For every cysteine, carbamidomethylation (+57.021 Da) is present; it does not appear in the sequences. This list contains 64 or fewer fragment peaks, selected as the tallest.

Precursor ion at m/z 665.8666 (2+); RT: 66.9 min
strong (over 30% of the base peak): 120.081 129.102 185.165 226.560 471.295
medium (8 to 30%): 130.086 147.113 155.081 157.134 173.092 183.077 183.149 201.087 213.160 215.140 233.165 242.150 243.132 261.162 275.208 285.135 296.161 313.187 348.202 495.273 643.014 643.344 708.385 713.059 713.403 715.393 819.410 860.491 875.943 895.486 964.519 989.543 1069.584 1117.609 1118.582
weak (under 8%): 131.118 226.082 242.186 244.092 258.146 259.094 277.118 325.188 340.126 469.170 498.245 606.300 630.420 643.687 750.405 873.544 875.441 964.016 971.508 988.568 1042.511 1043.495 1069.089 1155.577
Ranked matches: {"IVEEFEIPVQK": "near certain"}
Modified residues: none
Formula: C62H99N13O19
Calculated mass: 1329.7180 Da
Precursor mass error: +0.5 ppm
Matched intensity: 43%
Bond coverage: 5 of 10
From protein: 5'-nucleotidase/2',3'-cyclic phosphodiesterase-like hydrolase (Ferpe_1001, H9UC67)
Peak labels: 147.11 = y1 | 471.30 = y4 | 860.49 = y7 | 989.54 = y8 | 495.27 = y8^2 | 1118.58 = y9 | 213.16 = b2 | 129.10 = y1-H2O | 130.09 = y1-NH3 | 258.15 = y2-NH3 | 185.17 = a2 | 325.19 = int PVQ | 120.08 = immonium F

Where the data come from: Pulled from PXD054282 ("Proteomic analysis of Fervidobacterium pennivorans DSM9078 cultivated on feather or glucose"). The specimen is from Fervidobacterium pennivorans DSM 9078. Experimental condition: strain: DSM 9078; genome: CP003260. Digestion: trypsin. The mass spectrometer was Orbitrap Exploris 480.